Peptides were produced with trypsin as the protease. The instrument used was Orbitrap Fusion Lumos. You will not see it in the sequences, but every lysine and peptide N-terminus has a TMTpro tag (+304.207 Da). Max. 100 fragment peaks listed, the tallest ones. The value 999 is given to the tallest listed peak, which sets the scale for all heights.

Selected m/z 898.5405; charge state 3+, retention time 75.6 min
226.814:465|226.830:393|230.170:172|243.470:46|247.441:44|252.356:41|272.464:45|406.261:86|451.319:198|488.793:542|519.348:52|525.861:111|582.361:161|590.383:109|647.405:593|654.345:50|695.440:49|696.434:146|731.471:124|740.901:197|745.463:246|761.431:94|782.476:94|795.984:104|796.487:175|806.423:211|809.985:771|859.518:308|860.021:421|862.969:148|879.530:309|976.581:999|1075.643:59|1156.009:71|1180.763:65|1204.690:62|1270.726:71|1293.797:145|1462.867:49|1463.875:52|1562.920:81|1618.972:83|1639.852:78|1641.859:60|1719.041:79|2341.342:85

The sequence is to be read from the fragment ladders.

The precursor ion at m/z 898.5405 carries charge 3+, so its neutral mass is 2692.600 Da.

Starting from water plus a proton (19.018), the y series reads from the C-terminus:
y1 451.319: +432.301 = K(+304.21)
y2 582.361: +131.042 = M
y3 695.440: +113.079 = L/I
y4 782.476: +87.036 = S
y5 879.530: +97.054 = P
y6 976.581: +97.051 = P
y7 1075.643: +99.062 = V
y8 1204.690: +129.047 = E
Going from the last y ion to the whole peptide (MH+): 1488.92 = a gap of unknown composition

b series read N-terminus first; origin at a proton (1.007):
b1 406.261: +405.254 = T with the terminal +304.21
b2 519.348: +113.087 = L/I
b ion 1293.797: +774.449 = a gap of unknown composition
b ion 1618.972: +325.175 = a gap of unknown composition

Given the precursor mass, the b ion at 1293.797 and the y ion at 1204.690 break bonds that are 196.13 apart: tentatively P + V, order unknown

What the steps support is TL[774.449 Da][196.13 Da]EVPPSLMK; they leave the rest open. Any L could be I.

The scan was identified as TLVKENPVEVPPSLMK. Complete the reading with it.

- VK[+304.2071]EN: calculated 774.456, observed 774.449
- PV: calculated 196.121, observed 196.13
Calculated mass 2692.602 Da; observed 2692.600 Da.

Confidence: very high, 99%
Identified fragments: y1+ = 451.319 | y2+ = 582.361 | y3+ = 695.440 | y4+ = 782.476 | y5+ = 879.530 | y6+ = 976.581 | y6++ = 488.793 | y7+ = 1075.643 | y8+ = 1204.690 | b1+ = 406.261 | b2+ = 519.348 | b4++ = 525.861 | b5++ = 590.383 | b6+ = 1293.797 | b6++ = 647.405 | b8++ = 745.463 | b9+ = 1618.972 | b9++ = 809.985 | b10++ = 859.518 | b10++ 13C = 860.021